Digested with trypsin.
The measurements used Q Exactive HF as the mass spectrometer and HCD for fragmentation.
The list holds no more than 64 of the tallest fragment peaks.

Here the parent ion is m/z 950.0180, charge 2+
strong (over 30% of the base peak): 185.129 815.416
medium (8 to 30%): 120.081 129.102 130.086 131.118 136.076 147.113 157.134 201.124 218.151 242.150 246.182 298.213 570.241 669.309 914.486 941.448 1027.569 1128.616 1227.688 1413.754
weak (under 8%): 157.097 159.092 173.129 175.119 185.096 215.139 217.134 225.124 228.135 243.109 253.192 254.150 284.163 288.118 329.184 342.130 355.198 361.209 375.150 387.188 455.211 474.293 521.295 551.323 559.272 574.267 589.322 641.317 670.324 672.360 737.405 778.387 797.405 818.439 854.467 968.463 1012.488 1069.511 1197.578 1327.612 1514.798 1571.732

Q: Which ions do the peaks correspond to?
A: 147.113 is y1, 246.182 is y2, 361.209 is y3, 474.293 is y4, 589.322 is y5, 815.416 is y7, 914.486 is y8, 1027.569 is y9, 1128.616 is y10, 1227.688 is y11, 1413.754 is y13, 1514.798 is y14, 185.129 is b2, 298.213 is b3, 672.360 is b7, 129.102 is y1-H2O, 130.086 is y1-NH3, 797.405 is y7-H2O, 854.467 is b9-H2O, 157.134 is a2, 173.129 is int LS-CO, 201.124 is int LS, 215.139 is int TL, 288.118 is int TGE, 342.130 is int PED, 375.150 is int STGE, 387.188 is int TGEV, 455.211 is int PEDL, 570.241 is int PEDLD, 669.309 is int PEDLDV

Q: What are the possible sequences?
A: LALSTGEVTLVPEDLDVK
P(correct): 0.99

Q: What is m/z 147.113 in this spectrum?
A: m/z 147.113 represents y1, namely the last residue (K), charge 1+.

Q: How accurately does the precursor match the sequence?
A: Calculated m/z 950.0197 implies an error of -1.8 ppm.

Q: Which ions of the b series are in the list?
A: b2, b3 and b7.